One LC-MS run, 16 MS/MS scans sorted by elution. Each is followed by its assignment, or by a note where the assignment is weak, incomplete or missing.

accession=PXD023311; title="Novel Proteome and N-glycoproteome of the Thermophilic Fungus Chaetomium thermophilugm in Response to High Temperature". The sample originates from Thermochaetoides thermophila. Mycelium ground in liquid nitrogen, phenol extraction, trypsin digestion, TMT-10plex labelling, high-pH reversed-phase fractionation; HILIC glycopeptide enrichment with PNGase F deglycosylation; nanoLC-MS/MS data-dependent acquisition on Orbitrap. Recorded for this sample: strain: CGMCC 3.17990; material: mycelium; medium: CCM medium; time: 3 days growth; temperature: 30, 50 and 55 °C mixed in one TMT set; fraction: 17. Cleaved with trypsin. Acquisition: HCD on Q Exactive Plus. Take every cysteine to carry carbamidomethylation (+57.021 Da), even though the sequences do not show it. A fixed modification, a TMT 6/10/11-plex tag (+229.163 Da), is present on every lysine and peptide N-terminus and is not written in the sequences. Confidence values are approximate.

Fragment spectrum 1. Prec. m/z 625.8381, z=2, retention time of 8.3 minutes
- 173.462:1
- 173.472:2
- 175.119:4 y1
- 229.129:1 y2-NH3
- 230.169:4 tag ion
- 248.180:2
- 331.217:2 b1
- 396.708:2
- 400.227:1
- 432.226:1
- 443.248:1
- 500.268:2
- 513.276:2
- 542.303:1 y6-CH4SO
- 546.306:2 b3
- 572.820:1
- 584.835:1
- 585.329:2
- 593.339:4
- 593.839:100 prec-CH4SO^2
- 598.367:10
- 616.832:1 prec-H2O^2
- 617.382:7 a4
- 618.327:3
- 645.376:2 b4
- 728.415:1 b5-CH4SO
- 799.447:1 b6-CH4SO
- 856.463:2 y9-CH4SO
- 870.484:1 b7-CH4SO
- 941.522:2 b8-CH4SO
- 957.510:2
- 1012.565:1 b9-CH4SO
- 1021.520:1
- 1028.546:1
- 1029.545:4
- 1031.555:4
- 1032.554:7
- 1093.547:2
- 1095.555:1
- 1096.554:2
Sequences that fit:
#1 TSQVM(ox)AAAAR 90%
Chemical formula: C48[13C]4H92N15[15N]O17S | Protein match: HTH APSES-type domain-containing protein (CTHT_0051480, G0SDE3)

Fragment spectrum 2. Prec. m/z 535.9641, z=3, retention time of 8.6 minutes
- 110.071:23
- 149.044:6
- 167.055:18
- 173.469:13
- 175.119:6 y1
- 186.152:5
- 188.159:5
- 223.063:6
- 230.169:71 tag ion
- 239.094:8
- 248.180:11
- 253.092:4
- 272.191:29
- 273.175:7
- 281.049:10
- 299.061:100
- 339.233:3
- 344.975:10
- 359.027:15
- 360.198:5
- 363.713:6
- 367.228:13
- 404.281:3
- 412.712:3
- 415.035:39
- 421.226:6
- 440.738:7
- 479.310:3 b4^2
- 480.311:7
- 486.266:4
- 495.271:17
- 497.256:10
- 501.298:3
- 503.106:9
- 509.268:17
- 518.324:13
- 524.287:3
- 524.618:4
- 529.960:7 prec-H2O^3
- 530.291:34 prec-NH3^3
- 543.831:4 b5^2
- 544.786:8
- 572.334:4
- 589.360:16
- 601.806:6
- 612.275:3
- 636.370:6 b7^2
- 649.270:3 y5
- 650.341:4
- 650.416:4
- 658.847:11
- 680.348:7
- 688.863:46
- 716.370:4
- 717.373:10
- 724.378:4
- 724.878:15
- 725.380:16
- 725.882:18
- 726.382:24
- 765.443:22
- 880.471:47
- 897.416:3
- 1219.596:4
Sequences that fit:
#1 KLQEEQGCR 90%
Chemical formula: C61[13C]8H118N18[15N]2O21S | Protein match: Inositolphosphotransferase Aur1/Ipt1 domain-containing protein (CTHT_0003890, G0RZR4)

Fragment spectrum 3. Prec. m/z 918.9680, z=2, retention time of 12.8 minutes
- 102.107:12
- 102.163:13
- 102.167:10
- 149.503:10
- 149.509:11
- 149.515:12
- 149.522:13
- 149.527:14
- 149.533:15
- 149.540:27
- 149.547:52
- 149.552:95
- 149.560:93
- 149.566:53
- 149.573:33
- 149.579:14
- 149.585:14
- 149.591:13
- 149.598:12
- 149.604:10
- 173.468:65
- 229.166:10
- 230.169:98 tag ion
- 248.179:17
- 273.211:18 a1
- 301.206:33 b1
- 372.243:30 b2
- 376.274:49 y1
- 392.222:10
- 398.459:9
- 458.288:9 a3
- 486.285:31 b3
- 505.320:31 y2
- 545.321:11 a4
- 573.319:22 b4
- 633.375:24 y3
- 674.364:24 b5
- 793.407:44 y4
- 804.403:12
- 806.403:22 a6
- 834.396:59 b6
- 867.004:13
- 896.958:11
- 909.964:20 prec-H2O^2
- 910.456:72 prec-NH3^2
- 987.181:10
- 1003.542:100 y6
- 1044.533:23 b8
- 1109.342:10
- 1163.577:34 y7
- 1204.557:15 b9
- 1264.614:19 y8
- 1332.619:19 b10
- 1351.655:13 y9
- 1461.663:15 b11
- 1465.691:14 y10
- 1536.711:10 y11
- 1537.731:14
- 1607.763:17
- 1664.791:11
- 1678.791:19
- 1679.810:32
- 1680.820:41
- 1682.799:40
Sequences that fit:
#1 AANSTCPICQEK 99%
Chemical formula: C70[13C]8H131N19[15N]2O25S2 | Protein match: CID domain-containing protein (CTHT_0008420, G0S018)

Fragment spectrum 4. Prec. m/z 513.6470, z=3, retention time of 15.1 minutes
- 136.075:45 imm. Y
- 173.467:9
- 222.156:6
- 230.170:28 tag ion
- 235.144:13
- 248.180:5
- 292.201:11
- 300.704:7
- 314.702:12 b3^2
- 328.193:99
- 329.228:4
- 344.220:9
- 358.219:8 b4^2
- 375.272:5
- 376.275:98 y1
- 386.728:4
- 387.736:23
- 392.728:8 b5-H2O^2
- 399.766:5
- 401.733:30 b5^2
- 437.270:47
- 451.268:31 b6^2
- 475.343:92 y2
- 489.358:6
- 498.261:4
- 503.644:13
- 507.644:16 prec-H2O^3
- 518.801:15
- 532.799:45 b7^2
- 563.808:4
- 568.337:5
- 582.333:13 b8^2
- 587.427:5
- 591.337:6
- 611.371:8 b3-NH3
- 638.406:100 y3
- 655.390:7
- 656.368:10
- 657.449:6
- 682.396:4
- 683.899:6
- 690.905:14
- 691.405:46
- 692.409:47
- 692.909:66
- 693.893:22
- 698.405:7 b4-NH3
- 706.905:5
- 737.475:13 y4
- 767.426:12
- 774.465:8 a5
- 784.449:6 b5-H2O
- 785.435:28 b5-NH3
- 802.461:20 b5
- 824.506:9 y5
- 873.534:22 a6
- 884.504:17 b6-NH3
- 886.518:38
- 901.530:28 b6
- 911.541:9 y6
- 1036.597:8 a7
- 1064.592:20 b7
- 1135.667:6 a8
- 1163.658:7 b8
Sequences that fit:
#1 RLESSVYVK 99%
Chemical formula: C64[13C]8H121N15[15N]2O19 | Protein match: Uncharacterized protein (CTHT_0032500, G0S574)

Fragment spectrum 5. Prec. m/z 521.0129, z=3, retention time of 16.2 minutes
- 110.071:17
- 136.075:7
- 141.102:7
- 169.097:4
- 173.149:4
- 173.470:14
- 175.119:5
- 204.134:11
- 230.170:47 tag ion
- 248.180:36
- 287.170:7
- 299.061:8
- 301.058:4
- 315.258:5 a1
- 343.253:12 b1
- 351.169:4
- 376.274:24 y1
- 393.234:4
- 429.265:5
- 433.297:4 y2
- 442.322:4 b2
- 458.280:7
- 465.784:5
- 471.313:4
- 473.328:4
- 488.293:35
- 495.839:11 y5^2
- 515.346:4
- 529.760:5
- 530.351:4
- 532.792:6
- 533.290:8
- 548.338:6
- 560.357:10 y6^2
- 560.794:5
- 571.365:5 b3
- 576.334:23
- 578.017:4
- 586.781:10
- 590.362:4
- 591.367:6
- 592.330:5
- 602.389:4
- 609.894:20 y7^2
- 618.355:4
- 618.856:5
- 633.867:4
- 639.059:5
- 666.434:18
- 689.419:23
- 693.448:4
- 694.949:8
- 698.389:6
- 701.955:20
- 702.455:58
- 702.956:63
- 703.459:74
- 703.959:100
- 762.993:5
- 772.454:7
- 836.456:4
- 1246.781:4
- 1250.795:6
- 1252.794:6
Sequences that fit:
#1 IVEKLSGK 40%
#2 LVESAVKK 25%

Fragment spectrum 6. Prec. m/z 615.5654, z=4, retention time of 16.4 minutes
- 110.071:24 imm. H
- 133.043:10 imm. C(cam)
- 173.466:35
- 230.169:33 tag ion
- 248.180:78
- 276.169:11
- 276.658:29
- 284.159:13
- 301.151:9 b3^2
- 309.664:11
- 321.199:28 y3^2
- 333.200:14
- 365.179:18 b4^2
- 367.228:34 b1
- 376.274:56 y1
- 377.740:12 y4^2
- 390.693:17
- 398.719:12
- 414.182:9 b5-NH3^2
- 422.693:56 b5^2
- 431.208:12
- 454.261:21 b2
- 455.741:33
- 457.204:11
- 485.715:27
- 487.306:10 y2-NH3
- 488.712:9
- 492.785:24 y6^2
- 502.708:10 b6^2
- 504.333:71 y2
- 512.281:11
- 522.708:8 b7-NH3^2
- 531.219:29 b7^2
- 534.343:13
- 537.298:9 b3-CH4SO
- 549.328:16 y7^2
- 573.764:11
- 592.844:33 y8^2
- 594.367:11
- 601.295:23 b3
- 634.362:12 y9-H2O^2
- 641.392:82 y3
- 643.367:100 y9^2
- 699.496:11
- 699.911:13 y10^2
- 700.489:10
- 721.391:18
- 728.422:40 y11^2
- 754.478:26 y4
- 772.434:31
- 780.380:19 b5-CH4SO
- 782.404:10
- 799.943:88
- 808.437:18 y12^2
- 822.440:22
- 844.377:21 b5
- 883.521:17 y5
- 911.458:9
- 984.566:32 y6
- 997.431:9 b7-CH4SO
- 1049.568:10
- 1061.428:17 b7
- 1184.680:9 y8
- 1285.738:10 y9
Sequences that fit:
#1 HSM(ox)QDCGITSLTELHQK 99%
Chemical formula: C97[13C]8H173N27[15N]2O34S2 | Protein match: Inosine-5'-monophosphate dehydrogenase (CTHT_0060430, G0SF13)

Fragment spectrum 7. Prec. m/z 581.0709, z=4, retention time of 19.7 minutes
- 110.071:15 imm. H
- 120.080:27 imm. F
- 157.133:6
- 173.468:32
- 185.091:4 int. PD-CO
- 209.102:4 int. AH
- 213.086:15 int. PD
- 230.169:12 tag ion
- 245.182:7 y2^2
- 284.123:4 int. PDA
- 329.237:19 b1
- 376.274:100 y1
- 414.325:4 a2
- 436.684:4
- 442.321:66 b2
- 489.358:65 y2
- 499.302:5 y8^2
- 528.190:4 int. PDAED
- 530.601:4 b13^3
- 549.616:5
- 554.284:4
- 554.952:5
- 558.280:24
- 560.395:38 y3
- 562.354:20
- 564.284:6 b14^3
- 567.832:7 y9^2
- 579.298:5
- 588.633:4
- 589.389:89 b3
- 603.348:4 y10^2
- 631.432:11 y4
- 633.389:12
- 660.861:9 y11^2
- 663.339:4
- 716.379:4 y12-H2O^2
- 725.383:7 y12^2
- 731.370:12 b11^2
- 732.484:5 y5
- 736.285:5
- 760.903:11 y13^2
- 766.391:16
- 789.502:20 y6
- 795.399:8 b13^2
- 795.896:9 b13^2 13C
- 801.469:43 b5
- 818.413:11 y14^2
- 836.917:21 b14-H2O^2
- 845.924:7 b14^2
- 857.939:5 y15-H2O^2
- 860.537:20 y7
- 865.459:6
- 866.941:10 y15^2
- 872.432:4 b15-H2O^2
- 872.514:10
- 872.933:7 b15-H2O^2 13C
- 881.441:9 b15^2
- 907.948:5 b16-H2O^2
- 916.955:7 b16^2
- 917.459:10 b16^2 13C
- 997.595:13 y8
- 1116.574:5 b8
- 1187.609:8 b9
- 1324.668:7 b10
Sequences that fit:
#1 VIFPDAEDAHHAGTAALK 99%
Chemical formula: C99[13C]8H167N25[15N]2O30 | Protein match: Putative dihydroorotate protein (CTHT_0037330, G0S7X5)

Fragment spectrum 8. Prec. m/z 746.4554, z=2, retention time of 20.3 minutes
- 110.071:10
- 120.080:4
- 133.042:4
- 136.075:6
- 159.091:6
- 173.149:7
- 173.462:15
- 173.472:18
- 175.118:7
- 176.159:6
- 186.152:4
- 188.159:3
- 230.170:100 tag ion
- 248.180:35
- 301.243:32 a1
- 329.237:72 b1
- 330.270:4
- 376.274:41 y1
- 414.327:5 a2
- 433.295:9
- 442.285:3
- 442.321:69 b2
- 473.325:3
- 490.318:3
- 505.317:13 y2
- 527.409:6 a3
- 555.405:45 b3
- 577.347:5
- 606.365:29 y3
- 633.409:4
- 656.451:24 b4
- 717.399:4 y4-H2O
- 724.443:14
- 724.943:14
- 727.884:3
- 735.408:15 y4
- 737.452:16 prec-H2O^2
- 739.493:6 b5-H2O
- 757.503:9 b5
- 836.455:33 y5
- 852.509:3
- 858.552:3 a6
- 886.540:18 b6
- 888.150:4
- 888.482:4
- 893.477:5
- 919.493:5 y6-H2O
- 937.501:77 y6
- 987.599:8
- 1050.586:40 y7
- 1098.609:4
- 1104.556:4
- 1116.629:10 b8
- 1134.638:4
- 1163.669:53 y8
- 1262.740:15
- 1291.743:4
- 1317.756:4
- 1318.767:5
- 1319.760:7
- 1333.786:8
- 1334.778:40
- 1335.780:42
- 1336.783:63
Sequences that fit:
#1 VLITTETEK 99%
Chemical formula: C61[13C]8H120N12[15N]2O21 | Protein match: Amine oxidase domain-containing protein (CTHT_0057670, G0SCL6)

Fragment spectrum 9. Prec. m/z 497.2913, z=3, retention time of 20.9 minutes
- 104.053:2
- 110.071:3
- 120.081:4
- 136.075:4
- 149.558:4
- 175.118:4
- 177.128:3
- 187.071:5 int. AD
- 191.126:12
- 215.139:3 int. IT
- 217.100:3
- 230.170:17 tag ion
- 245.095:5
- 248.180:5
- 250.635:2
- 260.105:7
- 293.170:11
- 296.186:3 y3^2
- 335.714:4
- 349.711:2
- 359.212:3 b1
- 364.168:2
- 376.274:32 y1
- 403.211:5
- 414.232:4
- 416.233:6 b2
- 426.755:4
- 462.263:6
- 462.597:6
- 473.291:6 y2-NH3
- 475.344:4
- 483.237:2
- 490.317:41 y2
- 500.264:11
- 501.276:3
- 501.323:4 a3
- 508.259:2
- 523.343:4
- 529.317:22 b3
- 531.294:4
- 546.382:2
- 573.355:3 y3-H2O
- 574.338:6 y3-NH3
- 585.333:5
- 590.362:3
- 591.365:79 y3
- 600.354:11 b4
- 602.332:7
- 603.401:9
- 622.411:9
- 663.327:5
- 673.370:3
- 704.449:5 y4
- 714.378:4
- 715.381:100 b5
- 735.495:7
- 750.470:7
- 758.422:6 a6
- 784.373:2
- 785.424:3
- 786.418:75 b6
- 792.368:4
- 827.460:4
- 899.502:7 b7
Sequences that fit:
#1 EGIADAITNK 99%
Chemical formula: C59[13C]8H114N14[15N]2O21 | Protein match: Chorismate mutase (CTHT_0034520, G0S6D4)

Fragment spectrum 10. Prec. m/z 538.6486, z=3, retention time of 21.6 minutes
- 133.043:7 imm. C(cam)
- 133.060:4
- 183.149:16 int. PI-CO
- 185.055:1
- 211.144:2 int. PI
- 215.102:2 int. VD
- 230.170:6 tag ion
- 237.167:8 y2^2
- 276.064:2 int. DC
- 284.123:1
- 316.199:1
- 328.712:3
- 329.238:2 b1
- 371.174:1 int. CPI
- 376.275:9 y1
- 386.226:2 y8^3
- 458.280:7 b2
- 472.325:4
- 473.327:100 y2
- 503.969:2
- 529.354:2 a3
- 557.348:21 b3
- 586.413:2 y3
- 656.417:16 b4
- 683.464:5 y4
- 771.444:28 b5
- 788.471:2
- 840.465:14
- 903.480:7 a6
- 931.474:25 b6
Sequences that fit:
#1 VEVVDCPIPK 99%
Chemical formula: C67[13C]8H126N14[15N]2O20S | Protein match: D-xylose 1-dehydrogenase (NADP(+), D-xylono-1,5-lactone-forming) (CTHT_0008410, G0S017)

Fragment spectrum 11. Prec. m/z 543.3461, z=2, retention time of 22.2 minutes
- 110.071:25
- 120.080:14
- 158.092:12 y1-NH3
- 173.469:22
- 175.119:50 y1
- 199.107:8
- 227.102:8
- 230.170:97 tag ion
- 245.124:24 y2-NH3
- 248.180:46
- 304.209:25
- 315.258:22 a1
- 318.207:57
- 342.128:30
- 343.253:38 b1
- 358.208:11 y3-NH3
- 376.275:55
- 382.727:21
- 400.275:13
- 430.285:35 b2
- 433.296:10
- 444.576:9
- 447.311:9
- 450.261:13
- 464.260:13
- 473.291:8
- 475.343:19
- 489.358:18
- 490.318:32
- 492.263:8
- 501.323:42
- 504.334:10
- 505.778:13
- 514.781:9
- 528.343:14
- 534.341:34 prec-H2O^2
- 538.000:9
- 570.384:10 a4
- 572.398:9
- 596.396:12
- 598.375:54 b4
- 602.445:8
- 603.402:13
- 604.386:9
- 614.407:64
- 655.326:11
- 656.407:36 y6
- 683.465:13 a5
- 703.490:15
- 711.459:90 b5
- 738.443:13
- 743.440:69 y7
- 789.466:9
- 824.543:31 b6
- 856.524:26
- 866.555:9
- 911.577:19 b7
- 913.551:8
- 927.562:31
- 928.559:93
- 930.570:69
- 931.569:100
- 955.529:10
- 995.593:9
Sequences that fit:
#1 LSPALLSR 99%
Chemical formula: C46[13C]4H89N12[15N]O13 | Protein match: Replication factor C subunit 3 (CTHT_0000720, G0RYV6)
Probable second peptide in the scan: VATLPEDALKN, charge 3, m/z 543.66; its peaks: b2 400.275, y2 490.318, b3 501.323, y3 603.402, b4 614.407, y5 789.466, b7 955.529

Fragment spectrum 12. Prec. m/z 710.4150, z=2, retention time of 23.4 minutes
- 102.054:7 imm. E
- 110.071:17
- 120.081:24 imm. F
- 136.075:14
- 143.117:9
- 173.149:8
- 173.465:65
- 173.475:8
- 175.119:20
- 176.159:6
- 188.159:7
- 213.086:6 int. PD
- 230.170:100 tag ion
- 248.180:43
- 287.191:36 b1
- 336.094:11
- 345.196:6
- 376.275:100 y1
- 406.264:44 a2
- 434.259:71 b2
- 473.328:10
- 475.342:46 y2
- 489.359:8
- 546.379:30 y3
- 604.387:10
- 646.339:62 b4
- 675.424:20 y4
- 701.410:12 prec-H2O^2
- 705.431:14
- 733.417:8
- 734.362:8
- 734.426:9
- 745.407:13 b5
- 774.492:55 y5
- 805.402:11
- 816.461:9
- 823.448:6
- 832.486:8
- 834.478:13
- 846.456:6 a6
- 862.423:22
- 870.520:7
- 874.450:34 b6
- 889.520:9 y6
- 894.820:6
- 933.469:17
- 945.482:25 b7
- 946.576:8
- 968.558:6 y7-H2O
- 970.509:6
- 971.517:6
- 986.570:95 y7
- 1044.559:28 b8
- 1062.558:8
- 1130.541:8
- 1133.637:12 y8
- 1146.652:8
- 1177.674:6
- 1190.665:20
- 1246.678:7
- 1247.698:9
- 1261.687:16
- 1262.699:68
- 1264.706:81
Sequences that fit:
#1 GFPDVEAVK 99%
Chemical formula: C60[13C]8H108N12[15N]2O18 | Protein match: Putative rab guanyl-nucleotide exchange factor (CTHT_0000130, G0RXR6)

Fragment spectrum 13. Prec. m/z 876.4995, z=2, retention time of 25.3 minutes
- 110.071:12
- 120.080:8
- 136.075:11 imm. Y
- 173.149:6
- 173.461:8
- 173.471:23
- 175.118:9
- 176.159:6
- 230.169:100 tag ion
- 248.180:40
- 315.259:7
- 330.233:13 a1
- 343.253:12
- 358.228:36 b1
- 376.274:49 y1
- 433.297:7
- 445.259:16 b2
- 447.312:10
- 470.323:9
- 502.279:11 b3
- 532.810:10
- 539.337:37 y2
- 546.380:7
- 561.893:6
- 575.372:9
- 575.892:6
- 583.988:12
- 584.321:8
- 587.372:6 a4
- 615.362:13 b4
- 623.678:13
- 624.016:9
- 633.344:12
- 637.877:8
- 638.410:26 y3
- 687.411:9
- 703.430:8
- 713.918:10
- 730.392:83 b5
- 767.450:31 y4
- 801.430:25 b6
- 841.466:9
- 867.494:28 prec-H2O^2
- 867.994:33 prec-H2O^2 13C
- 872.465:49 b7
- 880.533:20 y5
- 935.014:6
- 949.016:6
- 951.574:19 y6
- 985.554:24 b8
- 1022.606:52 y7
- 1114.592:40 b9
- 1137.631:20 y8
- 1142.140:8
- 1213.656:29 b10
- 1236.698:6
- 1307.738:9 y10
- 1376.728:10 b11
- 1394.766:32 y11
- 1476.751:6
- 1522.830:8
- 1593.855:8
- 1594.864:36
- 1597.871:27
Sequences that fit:
#1 QSGLDAAIEVYK 99%
Chemical formula: C73[13C]8H132N16[15N]2O24 | Protein match: Pre-mRNA-processing factor 39 (CTHT_0054140, G0SBM8)

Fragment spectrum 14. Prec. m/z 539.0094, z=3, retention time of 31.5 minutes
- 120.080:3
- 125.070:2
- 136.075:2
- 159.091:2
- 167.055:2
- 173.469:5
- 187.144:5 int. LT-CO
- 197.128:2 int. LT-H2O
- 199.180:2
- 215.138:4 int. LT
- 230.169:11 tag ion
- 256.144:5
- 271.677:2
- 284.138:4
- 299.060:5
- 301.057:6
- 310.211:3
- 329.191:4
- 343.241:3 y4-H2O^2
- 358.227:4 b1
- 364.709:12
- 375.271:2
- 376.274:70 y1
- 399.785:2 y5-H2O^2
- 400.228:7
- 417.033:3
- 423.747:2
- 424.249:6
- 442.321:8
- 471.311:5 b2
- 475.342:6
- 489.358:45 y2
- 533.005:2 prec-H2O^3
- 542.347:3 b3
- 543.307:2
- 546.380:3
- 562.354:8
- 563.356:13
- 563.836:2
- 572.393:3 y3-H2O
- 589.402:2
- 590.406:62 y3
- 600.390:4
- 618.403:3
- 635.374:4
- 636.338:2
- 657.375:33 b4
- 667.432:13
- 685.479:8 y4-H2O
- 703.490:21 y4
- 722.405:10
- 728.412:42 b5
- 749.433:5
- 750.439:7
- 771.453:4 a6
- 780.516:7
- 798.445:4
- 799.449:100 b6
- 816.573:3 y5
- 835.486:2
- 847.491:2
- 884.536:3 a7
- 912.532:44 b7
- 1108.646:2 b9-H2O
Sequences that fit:
#1 QLADAALLTLK 99%
Chemical formula: C68[13C]8H133N15[15N]2O20 | Protein match: Nudix hydrolase domain-containing protein (CTHT_0040150, G0S8S3)

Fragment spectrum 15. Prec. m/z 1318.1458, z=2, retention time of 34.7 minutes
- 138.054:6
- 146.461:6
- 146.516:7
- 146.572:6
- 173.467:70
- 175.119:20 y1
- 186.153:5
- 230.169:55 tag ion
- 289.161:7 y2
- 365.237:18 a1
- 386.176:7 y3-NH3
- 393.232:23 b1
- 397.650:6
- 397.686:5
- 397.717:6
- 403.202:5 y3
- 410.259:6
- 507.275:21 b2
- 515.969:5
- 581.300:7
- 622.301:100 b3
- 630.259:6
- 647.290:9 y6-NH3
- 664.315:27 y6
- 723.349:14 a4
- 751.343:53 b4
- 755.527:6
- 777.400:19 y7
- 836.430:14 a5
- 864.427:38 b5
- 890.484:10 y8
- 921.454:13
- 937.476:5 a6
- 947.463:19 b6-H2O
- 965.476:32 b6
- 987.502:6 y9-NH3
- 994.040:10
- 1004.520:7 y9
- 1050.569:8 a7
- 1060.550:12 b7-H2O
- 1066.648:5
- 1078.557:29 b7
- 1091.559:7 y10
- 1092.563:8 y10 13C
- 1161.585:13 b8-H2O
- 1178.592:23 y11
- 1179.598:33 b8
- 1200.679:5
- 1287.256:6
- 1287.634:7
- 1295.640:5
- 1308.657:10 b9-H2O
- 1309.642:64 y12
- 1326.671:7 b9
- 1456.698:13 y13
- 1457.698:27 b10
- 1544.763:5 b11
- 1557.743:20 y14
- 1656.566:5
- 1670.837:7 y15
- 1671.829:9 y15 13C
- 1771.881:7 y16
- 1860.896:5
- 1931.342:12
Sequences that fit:
#1 YNDELTLTFMSSNLIGGFNNR 99%
Chemical formula: C113[13C]4H180N29[15N]O37S | Protein match: Elongation factor 1-gamma-like protein (CTHT_0067860, G0SGX0)

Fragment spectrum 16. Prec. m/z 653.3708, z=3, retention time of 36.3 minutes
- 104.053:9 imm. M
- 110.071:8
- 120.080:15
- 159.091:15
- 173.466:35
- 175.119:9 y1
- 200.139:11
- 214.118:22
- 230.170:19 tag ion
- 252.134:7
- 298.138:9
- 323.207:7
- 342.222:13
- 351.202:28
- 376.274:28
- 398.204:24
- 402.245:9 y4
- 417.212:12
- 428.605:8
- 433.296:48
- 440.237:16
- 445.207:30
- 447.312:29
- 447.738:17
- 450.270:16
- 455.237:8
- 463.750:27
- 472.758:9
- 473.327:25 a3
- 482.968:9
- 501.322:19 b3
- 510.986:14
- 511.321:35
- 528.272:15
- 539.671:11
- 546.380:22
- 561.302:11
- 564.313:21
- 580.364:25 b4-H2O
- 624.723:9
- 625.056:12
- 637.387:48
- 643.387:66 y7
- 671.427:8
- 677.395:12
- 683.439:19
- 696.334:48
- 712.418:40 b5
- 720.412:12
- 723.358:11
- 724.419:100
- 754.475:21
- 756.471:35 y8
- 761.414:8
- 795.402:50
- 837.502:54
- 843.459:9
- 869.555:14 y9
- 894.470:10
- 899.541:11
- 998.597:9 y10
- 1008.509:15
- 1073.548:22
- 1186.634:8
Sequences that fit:
#1 AISPNM(ox)TELIGALVGAR 99%
Chemical formula: C82[13C]4H149N22[15N]O26S | Protein match: Nucleolar protein 58 (CTHT_0006520, G0RYF6)